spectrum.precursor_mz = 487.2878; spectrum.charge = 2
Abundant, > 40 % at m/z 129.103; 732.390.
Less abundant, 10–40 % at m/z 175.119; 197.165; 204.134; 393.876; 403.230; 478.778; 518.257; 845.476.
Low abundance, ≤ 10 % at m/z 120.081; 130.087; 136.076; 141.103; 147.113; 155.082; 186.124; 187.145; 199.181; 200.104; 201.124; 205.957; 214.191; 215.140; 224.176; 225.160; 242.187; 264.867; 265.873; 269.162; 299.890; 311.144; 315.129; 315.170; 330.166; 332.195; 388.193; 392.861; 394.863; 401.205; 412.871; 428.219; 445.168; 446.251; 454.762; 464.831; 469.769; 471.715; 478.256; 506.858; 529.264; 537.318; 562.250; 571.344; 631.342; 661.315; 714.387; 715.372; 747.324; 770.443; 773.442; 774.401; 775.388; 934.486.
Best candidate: no peptide assigned

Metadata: Peptides were generated by digestion with trypsin. MS instrument: LTQ Orbitrap Elite | fragmentation: HCD.